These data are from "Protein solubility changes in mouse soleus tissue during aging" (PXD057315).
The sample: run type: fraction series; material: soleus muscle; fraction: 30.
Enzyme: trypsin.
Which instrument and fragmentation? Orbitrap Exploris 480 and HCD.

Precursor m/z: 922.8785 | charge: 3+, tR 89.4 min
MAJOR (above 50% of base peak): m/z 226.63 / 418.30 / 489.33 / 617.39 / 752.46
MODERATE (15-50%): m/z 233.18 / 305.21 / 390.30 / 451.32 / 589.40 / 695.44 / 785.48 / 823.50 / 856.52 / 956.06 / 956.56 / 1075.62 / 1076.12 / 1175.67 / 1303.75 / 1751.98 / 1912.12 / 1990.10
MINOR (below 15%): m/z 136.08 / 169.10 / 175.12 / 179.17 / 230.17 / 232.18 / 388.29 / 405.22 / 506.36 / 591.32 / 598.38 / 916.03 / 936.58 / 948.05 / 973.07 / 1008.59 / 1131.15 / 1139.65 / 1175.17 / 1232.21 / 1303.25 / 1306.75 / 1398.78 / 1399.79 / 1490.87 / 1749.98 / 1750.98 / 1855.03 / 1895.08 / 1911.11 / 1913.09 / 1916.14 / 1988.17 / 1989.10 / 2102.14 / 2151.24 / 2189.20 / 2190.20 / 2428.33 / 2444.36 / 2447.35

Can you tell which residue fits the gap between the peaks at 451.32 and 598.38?
Subtraction gives 147.06, which matches the residue mass of phenylalanine (F) (147.07).

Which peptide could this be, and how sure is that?
[+304.2071]-IAQPAAPPARPASALNLAGPFK[+304.2071]
Chance of being right: 99%

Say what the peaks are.
169.10 = int PA, 305.21 = whole tag, 390.30 = a1, 418.30 = b1, 451.32 = y1, 489.33 = b2, 589.40 = a3, 598.38 = y2, 617.39 = b3, 695.44 = y3, 752.46 = y4, 785.48 = b5, 823.50 = y5, 856.52 = b6, 916.03 = b16²⁺, 936.58 = y6, 956.06 = y16²⁺, 956.56 = y16²⁺ 13C, 1075.62 = y19²⁺, 1076.12 = b20-H2O²⁺, 1131.15 = y20-NH3²⁺, 1139.65 = y20²⁺, 1175.17 = y21²⁺, 1911.11 = y16, 1912.12 = y16 13C, 2151.24 = b20-H2O

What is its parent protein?
Synaptopodin-2 (Synpo2, Q91YE8), residues 801 to 822.

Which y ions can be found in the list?
y1, y2, y3, y4, y5, y6, y16, y19, y20 and y21.

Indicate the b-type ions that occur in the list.
b1, b2, b3, b5, b6 and b16.

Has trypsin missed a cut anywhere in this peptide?
It has none.